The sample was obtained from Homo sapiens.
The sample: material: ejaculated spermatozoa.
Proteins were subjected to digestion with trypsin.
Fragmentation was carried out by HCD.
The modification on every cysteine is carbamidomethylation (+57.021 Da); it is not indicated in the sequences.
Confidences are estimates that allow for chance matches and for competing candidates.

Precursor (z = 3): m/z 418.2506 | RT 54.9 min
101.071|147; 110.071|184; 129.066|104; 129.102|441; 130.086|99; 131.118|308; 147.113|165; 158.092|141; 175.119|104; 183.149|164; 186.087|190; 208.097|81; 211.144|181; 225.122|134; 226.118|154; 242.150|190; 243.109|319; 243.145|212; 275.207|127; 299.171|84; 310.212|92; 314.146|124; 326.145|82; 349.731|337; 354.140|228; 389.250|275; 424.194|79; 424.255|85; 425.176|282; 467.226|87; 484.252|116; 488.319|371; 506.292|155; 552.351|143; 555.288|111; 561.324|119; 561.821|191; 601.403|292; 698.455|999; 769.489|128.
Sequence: IQGANAPLVNKK (prob. 99%)
Modified residues: none
Calculated monoisotopic mass: 1251.7299 Da
Precursor error: +0.0 ppm
Backbone bonds with an ion: 9 of 11
Species: Homo sapiens
Observed mass: 1251.730 Da
Ion assignments: imm(Q) (101.071) | internal GA (129.066) | y1-H2O (129.102) | y1-NH3 (130.086) | y1 (147.113) | internal QG-CO (158.092) | internal PL-CO (183.149) | internal QG (186.087) | internal PL (211.144) | b2-NH3 (225.122) | b2 (242.150) | internal GAN (243.109) | internal NK (243.145) | y2 (275.207) | b3 (299.171) | internal PLV (310.212) | internal GANA (314.146) | y6^2 (349.731) | y3 (389.250) | internal PLVN (424.255) | b5-NH3 (467.226) | b5 (484.252) | y4 (488.319) | internal PLVNK (552.351) | b6 (555.288) | y11-NH3^2 (561.821) | y5 (601.403) | y6 (698.455) | y7 (769.489)